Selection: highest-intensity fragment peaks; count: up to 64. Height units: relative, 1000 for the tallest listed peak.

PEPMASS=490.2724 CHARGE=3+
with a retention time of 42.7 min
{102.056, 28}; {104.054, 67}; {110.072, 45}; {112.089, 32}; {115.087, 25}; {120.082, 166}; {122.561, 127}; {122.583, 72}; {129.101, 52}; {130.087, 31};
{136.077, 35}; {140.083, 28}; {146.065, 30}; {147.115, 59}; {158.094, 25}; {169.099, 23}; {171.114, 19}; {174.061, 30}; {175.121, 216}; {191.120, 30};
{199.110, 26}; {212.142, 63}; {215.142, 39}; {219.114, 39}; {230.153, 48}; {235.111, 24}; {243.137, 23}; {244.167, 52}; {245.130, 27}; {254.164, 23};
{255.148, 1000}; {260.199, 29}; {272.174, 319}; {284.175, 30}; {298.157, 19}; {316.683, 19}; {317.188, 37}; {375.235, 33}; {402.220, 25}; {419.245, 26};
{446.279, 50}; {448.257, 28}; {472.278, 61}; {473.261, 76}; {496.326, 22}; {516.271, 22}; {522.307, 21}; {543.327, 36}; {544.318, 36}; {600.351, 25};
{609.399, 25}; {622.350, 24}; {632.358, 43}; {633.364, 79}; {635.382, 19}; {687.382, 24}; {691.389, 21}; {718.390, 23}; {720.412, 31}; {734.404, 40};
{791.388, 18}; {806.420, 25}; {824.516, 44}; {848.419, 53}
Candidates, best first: {"IEEC[+57.0215]ISQIVLHK": "65%", "another sequence or form": "35%"}
Observed mass: 1467.795 Da
What each peak is: 102.056 [imm E]; 110.072 [imm H]; 130.087 [y(1)-NH3]; 147.115 [y(1)]; 215.142 [a(2)]; 243.137 [b(2)]; 284.175 [y(2)]; 496.326 [y(4)]; 609.399 [y(5)]; 824.516 [y(7)]

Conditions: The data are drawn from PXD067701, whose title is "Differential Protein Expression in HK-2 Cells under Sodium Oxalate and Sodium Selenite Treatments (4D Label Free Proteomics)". Source species: Homo sapiens. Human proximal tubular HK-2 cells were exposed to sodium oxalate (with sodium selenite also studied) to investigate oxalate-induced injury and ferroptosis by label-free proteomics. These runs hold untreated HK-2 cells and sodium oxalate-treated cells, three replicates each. Recorded for this sample: strain: HK-2; material: cells. For digestion, trypsin was used. Spectra were acquired by HCD fragmentation; the instrument was Q Exactive.